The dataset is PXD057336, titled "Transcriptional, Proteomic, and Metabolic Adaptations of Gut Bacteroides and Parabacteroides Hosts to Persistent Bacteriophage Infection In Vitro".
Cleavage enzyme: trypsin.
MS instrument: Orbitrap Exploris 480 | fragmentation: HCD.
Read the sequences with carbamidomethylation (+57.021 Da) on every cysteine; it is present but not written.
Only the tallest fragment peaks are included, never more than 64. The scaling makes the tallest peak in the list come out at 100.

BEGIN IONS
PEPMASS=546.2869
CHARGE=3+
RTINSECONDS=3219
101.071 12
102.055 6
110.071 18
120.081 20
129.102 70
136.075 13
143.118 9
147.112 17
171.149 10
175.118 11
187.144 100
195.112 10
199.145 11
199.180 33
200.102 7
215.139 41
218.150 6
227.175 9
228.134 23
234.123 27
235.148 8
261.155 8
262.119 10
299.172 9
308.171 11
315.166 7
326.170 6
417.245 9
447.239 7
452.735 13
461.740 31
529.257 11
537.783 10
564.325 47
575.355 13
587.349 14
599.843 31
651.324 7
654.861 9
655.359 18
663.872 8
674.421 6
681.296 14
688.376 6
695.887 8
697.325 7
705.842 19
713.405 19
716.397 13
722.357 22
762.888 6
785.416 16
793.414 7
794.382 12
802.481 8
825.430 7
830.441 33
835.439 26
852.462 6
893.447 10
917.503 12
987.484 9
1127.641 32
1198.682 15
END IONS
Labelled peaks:
- y1, 147.112
- y2, 261.155
- y3, 447.239
- y6, 688.376
- y7, 825.430
- y13^2, 705.842
- b2, 227.175
- y1-H2O, 129.102
- y13-NH3^2, 697.325
- a2, 199.180
- immonium Q, 101.071
- immonium E, 102.055
- immonium H, 110.071
Proposed peptide: IIEDAAQAHGAIWNK
Posterior probability: 90%
Formula: C73H113N21O22
Theoretical neutral mass: 1635.8369 Da
Cleavages seen: 6 of 14
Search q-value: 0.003
Measured neutral mass: 1635.839 Da
Residues the ladder does not order: E3-A8, G10-I12